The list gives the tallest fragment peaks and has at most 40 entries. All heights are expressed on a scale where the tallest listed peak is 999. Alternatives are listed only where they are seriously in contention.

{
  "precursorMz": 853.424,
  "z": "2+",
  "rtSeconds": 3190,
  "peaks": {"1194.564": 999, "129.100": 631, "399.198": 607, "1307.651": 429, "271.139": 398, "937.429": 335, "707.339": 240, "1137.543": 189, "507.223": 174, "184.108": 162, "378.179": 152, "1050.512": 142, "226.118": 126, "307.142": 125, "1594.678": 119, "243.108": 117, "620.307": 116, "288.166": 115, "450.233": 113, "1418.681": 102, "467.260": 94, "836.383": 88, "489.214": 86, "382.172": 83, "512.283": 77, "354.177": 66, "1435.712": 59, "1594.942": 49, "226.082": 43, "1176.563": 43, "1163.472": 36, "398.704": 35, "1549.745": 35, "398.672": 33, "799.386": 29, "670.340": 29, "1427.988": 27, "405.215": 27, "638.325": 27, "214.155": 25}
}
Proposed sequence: (+57.02)-VNQIGSLTESIEAC(+57.02)K
ID confidence: likely
Alternative assignments: none in contention
Observed mass: 1704.833 Da
Peak annotations: 307.14 is y2+; 378.18 is y3+; 507.22 is y4+; 620.31 is y5+; 707.34 is y6+; 836.38 is y7+; 937.43 is y8+; 1050.51 is y9+; 1137.54 is y10+; 1194.56 is y11+; 1307.65 is y12+; 1435.71 is y13+; 1549.75 is y14+; 271.14 is b2+; 399.20 is b3+; 512.28 is b4+; 489.21 is y4-H2O+; 1176.56 is y11-H2O+; 1418.68 is y13-NH3+; 382.17 is b3-NH3+; 638.33 is b6-H2O+; 243.11 is NQ internal

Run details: The origin of the sample is Schistosoma mansoni. Experimental condition: material: esophageal fragment of adult worm; time: adult, 45 days after mouse infection. Enzyme used for proteolysis: trypsin. Measured on Q Exactive HF.